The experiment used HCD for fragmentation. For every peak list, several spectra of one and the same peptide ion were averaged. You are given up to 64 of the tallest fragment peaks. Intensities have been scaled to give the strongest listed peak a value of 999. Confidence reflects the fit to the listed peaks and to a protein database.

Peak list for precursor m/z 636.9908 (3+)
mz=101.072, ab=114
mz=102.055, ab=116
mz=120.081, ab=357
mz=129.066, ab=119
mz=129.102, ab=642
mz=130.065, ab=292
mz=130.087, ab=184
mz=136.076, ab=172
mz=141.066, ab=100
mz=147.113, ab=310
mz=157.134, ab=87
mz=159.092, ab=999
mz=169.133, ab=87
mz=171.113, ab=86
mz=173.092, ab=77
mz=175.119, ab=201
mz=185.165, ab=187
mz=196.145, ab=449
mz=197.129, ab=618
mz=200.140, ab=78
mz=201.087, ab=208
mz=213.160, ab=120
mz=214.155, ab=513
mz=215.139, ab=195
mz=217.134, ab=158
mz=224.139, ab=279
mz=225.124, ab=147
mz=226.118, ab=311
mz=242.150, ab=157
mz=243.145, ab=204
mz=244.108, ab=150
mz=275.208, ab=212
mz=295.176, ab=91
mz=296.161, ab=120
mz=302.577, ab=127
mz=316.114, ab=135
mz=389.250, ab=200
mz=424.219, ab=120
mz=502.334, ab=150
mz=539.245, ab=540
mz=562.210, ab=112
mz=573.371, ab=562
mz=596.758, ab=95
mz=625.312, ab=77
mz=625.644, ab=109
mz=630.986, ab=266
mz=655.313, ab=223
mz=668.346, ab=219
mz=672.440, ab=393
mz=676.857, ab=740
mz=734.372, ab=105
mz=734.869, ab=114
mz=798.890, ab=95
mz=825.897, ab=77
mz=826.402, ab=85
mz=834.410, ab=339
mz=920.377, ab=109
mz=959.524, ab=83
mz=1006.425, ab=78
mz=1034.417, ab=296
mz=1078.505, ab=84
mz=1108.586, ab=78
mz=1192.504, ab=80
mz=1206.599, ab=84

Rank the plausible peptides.
QLAEDPFNNWVALNKK plus a sodium ion in place of a proton (+21.982 Da), site not determined, 99%

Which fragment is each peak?
* 147.11 = y(1)
* 275.21 = y(2)
* 389.25 = y(3)
* 502.33 = y(4)
* 573.37 = y(5)
* 672.44 = y(6)
* 734.37 = y(12)++
* 798.89 = y(13)++
* 834.41 = y(14)++
* 242.15 = b(2)
* 129.10 = y(1)-H2O
* 130.09 = y(1)-NH3
* 825.90 = y(14)-NH3++
* 224.14 = b(2)-H2O
* 225.12 = b(2)-NH3
* 295.18 = b(3)-H2O
* 296.16 = b(3)-NH3
* 424.22 = b(4)-H2O
* 562.21 = b(5)-NH3
* 920.38 = b(8)-NH3
* 1034.42 = b(9)-NH3
* 101.07 = a(1)
* 214.16 = a(2)
* 630.99 = p-H2O+++
* 171.11 = VA internal
* 173.09 = AE-CO internal
* 201.09 = AE internal
* 243.15 = NK internal
* 102.06 = imm(E)
* 120.08 = imm(F)
* 159.09 = imm(W)
* 734.87 = y(12)++ isotope
* 826.40 = y(14)-NH3++ isotope

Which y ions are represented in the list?
y1, y2, y3, y4, y5, y6, y12, y13 and y14.

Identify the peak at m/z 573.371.
m/z 573.371: y(5), the last 5 residues (ALNKK), charge 1+.

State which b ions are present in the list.
b2.

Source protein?
Small ribosomal subunit protein bS1 (rpsA, P0AG67), residues 435 to 450.